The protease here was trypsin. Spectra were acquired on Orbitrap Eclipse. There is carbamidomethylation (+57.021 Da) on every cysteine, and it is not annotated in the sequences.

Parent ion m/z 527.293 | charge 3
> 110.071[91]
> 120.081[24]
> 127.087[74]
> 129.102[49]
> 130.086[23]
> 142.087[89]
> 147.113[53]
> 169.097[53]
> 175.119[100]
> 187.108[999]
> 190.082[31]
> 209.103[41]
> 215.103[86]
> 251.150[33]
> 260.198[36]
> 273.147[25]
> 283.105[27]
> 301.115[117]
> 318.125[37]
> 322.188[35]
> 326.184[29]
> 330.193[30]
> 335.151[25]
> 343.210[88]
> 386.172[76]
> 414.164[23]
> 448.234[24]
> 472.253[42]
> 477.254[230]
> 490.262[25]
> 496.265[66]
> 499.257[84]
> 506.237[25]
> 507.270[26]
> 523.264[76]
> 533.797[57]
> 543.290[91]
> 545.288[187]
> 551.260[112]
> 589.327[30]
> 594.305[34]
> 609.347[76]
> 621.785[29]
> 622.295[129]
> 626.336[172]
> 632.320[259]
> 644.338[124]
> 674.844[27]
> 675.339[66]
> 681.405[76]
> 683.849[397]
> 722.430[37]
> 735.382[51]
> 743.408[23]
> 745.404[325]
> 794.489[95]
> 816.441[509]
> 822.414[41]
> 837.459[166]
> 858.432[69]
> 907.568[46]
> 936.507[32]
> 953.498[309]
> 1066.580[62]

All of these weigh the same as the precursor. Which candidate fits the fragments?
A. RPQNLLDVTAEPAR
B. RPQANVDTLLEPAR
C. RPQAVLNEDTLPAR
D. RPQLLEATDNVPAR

Candidate A. Tally of matched b and y ions: 11 for A, 3 for B, 2 for C and 3 for D.

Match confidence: 0.90
Fragment matches:
y1: 175.119
y3-17: 326.184
y3: 343.210
y4: 472.253
y9-18(2+): 477.254
b4: 496.265
y10-18(2+): 533.797
y5: 543.290
b5: 609.347
y6: 644.338
b6: 722.430
y7: 743.408
b7: 837.459
y8: 858.432
Likely also present: DVDGQLHALSPICR (3+, m/z 527.60): b2 215.103, y2 335.151, y3 448.234, y4 545.288, y5 632.320, y6 745.404, y7 816.441, y8 953.498, y9 1066.580